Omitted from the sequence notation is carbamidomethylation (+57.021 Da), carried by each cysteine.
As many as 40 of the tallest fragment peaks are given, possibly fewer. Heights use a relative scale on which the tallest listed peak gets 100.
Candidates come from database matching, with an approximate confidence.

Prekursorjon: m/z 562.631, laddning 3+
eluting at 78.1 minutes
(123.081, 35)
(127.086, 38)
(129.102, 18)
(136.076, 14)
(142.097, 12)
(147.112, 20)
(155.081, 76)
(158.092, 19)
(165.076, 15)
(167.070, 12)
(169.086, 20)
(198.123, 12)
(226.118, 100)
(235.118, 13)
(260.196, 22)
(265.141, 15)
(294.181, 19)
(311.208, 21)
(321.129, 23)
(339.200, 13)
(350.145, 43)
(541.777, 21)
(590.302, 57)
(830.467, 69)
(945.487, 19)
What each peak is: 147.112 is y1 +K; 260.196 is y2 +I; 830.467 is y8; 945.487 is y9 +D; 541.777 is y10++ +H; 590.302 is y11++ +P; 155.081 is b2 +GP; 226.118 is b3 +A; 339.200 is b4 +L; 129.102 is y1-H2O; 127.086 is a2; 198.123 is a3; 311.208 is a4; 235.118 is PH internal; 350.145 is PHD internal
Call: GPALPAPHDPASLSDIK, probability 99%
PTMs: none | Chemical formula: C75H120N20O24 | Matched intensity: 75% | Backbone bonds with an ion: 9 of 16 | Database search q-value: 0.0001 | Species: Chlamydomonas reinhardtii | Order taken from the database: G1-P2, P5-A6, P10-D15

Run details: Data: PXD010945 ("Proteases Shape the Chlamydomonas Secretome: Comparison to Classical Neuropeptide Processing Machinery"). Species of origin: Chlamydomonas reinhardtii. Sample conditions: material: soluble secretome of mating gametes; extract: SDS-PAGE gel slice, tryptic digest. enzyme=trypsin. These spectra were measured on Orbitrap Fusion.